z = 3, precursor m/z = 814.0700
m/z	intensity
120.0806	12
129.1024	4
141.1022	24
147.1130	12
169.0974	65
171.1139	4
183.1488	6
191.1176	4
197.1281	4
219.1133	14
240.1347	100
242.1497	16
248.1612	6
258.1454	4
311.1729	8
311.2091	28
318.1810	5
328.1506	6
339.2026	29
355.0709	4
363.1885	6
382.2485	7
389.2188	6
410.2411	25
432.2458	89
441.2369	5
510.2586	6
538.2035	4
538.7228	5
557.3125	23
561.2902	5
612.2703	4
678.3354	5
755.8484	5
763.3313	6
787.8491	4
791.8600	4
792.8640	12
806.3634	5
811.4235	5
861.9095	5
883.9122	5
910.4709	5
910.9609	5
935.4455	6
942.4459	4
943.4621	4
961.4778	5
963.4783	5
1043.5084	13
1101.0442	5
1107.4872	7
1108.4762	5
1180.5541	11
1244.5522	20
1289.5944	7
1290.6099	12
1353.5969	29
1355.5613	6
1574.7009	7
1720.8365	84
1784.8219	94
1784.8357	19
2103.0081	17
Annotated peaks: 240.1347 (b3), 1784.8219 (y16), 432.2458 (y4), 1720.8365 (y16-CH4SO), 169.0974 (b2), 339.2026 (b4), 311.2091 (a4), 410.2411 (b5), 141.1022 (a2), 557.3125 (b6), 1244.5522 (y11), 242.1497 (internal-AAV), 219.1133 (internal-AF), 1043.5084 (y10-CH4SO), 120.0806 (F immonium), 147.1130 (y1), 1180.5541 (y11-CH4SO), 1107.4872 (y10), 382.2485 (a5), 1574.7009 (y14), 935.4455 (y8), 389.2188 (internal-AVAF), 248.1612 (y2), 318.1810 (internal-VAF), 678.3354 (internal-PISGWH), 883.9122 (b17++), 755.8484 (y14-CH4SO++), 561.2902 (y5), 1101.0442 (y20++), 129.1024 (y1-H2O), 191.1176 (internal-AF-CO), 197.1281 (internal-VP), 787.8491 (y14++), 942.4459 (y17++), 171.1139 (internal-AV), 258.1454 (internal-ISG)
Match: PAAVAFVPISGWHGDNM[Oxidation]LEPSTK (confidence 0.99)
Molecular formula: C110H166N28O33S
Share of listed intensity explained: 78%
Backbone bonds with an ion: 15 of 22
Measured neutral mass: 2439.188 Da

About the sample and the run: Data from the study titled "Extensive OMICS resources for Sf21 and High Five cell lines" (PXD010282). Species in the dataset: Spodoptera frugiperda and Trichoplusia ni. The sample: strain: High Five; material: cells; extract: tryptic peptides, high pH reversed-phase prefractionated; method: MaxQuant Andromeda peak list, HCD FTMS. enzyme=trypsin. The peak lists were processed by MaxQuant, which moves fragments of known charge to their 1+ m/z.